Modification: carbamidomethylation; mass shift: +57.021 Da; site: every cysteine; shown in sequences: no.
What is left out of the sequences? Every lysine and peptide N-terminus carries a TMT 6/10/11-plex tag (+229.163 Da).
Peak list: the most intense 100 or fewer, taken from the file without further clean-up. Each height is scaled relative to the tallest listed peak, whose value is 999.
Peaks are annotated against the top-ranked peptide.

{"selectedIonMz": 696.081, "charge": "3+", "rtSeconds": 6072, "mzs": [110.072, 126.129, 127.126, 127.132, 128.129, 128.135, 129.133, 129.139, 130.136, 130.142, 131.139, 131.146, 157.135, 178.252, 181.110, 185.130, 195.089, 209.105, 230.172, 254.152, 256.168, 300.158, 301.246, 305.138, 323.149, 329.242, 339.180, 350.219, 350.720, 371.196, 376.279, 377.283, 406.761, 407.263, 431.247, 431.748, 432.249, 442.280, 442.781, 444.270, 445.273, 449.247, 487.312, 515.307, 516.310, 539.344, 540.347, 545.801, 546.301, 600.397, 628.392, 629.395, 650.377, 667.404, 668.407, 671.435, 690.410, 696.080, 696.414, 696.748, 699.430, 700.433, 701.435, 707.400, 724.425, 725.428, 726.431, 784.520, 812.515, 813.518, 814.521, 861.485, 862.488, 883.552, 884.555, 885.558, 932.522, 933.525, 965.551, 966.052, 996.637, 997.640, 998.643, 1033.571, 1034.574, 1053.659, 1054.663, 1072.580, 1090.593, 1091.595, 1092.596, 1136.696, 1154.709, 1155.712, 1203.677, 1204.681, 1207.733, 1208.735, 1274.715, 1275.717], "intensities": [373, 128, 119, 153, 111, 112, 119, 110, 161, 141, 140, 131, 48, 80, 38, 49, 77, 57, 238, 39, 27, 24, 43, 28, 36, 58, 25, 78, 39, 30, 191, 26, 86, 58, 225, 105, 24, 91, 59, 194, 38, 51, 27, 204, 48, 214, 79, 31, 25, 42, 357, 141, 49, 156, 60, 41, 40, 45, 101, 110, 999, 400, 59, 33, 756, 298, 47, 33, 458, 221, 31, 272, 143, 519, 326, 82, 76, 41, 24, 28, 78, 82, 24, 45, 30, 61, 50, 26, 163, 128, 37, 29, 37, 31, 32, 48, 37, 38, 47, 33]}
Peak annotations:
  110.07 Imm-H
  126.13 reporter ion
  127.13 reporter ion
  127.13 reporter ion
  128.13 reporter ion
  128.14 reporter ion
  129.13 reporter ion
  129.14 reporter ion
  130.14 reporter ion
  130.14 reporter ion
  131.14 reporter ion
  131.15 reporter ion
  157.14 AL-CO internal
  181.11 AH-CO internal
  185.13 AL internal
  195.09 HG internal
  209.11 AH internal
  230.17 cleaved tag
  256.17 ALA internal
  300.16 DAL internal
  301.25 a(1)
  323.15 HGQ internal
  329.24 b(1)
  371.20 DALA internal
  376.28 y(1)
  377.28 y(1) iso1
  431.25 y(5)++
  431.75 y(5)++ iso1
  432.25 y(5)++ iso2
  444.27 b(2)
  445.27 b(2) iso1
  487.31 a(3)
  515.31 b(3)
  516.31 b(3) iso1
  539.34 y(2)
  540.35 y(2) iso1
  545.80 y(8)++
  546.30 y(8)++ iso1
  600.40 a(4)
  628.39 b(4)
  629.40 b(4) iso1
  650.38 y(3)-NH3
  667.40 y(3)
  668.41 y(3) iso1
  671.44 a(5)
  690.41 parent-NH3+++
  696.08 parent+++
  696.41 parent+++ iso1
  696.75 parent+++ iso2
  699.43 b(5)
  700.43 b(5) iso1
  701.44 b(5) iso2
  707.40 y(4)-NH3
  724.43 y(4)
  725.43 y(4) iso1
  726.43 y(4) iso2
  784.52 a(6)
  812.52 b(6)
  813.52 b(6) iso1
  814.52 b(6) iso2
  861.49 y(5)
  862.49 y(5) iso1
  883.55 b(7)
  884.56 b(7) iso1
  885.56 b(7) iso2
  932.52 y(6)
  933.53 y(6) iso1
  996.64 b(8)
  997.64 b(8) iso1
  998.64 b(8) iso2
  1033.57 y(7)
  1034.57 y(7) iso1
  1053.66 b(9)
  1054.66 b(9) iso1
  1072.58 y(8)-H2O
  1090.59 y(8)
  1091.60 y(8) iso1
  1092.60 y(8) iso2
  1136.70 b(10)-H2O
  1154.71 b(10)
  1155.71 b(10) iso1
  1203.68 y(9)
  1204.68 y(9) iso1
  1207.73 b(11)-H2O
  1208.74 b(11)-H2O iso1
  1274.72 y(10)
  1275.72 y(10) iso1
Interpretation: VDALAIAIGTAHGQYK
Confidence: 99%
Formula: C89[13C]8H158N22[15N]2O26; Theoretical neutral mass: 2085.1988 Da; Explained intensity: 94%; Bond coverage: 15 of 15; Precursor neutral mass: 2085.221 Da

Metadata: The specimen is from Desulfitobacterium hafniense DCB-2. Protease for the digest: trypsin. The spectra come from Orbitrap Fusion Lumos, and fragmentation was by HCD.